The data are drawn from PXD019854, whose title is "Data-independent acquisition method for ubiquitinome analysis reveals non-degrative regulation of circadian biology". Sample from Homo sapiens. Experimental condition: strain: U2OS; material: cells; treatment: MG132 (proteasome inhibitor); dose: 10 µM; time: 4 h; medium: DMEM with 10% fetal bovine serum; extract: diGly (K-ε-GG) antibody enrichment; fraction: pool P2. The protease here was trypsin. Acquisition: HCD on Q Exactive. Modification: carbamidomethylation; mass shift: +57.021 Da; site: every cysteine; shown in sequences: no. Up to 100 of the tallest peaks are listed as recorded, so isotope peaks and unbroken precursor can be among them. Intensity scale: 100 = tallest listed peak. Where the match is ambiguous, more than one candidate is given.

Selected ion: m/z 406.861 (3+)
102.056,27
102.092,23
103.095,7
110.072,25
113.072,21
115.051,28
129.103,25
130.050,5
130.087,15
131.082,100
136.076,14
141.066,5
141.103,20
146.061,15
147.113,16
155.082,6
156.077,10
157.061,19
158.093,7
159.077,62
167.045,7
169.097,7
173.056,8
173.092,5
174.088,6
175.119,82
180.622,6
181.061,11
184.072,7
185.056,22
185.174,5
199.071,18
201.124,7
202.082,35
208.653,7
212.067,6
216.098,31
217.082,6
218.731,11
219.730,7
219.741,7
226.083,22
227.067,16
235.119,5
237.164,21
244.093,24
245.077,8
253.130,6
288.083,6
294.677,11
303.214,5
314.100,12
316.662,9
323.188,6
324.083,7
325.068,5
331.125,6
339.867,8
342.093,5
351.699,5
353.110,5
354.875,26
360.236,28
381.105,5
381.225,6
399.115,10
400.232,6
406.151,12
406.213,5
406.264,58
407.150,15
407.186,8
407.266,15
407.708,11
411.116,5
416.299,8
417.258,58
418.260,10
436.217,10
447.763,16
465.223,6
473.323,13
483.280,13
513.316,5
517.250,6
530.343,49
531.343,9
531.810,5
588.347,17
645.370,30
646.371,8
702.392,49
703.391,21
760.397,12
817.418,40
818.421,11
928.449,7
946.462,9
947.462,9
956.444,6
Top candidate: ASNEDGDIK[+114.0429]R
Probability correct: 99%
Modified residues: a diglycine remnant of ubiquitin on K9
Molecular formula: C47H79N17O21
Monoisotopic mass: 1217.5636 Da
Bond coverage: 8 of 9
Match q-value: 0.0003
Protein: SUMO-activating enzyme subunit 2 (UBA2, Q9UBT2)
Protein positions: 228-237
Fragment annotation: y_1 at 175.12, y_2 at 417.26, y_3 at 530.34, y_4 at 645.37, y_4++ at 323.19, y_5 at 702.39, y_5++ at 351.70, y_6 at 817.42, y_7 at 946.46, b_2 at 159.08, y_1-NH3 at 158.09, y_2-NH3 at 400.23, y_3-NH3 at 513.32, y_7-H2O at 928.45, y_7-NH3++ at 465.22, b_2-H2O at 141.07, a_2 at 131.08, internal DGD at 288.08, internal SNE at 331.13, E immonium at 102.06, y_2 iso1 at 418.26, y_3 iso1 at 531.34, y_4 iso1 at 646.37, y_5 iso1 at 703.39, y_6 iso1 at 818.42, y_7 iso1 at 947.46